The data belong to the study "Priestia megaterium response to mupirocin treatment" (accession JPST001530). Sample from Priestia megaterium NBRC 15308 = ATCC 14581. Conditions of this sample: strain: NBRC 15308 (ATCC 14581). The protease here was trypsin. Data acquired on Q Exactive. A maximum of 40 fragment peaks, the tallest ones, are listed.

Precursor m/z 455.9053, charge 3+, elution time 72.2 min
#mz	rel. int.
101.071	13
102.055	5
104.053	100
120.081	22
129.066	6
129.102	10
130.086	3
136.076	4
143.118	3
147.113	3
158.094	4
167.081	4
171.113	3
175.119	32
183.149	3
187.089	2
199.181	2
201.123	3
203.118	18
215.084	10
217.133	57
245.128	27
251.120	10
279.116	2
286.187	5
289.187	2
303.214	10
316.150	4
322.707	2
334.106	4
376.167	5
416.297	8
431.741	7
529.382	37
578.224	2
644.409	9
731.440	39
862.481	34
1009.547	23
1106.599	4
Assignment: GAMPFMSDLIKR
P(correct): 0.99
PTMs: none | Elemental formula: C60H100N16O16S2 | Calculated mass: 1364.6945 Da | Error: -0.3 ppm | Matched intensity: 86% | Backbone bonds with an ion: 10 of 11 | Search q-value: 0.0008 | From protein: Hypoxanthine phosphoribosyltransferase (hpt, A0A0B6AB37) | Protein's organism: Priestia megaterium | Order not shown by the fragments: G1-A2
Peak annotations: M immonium at 104.053, internal PF-CO at 217.133, y6 at 731.440, y4 at 529.382, y7 at 862.481, y1 at 175.119, internal PF at 245.128, y8 at 1009.547, F immonium at 120.081, a2 at 101.071, internal FM-CO at 251.120, y2 at 303.214, y5 at 644.409, y3 at 416.297, y7++ at 431.741, b2 at 129.066, internal MPF at 376.167, y2-NH3 at 286.187, internal SDL at 316.150, y9 at 1106.599, y1-NH3 at 158.094, internal MSD at 334.106, internal FM at 279.116, internal PFMSD at 578.224, y5++ at 322.707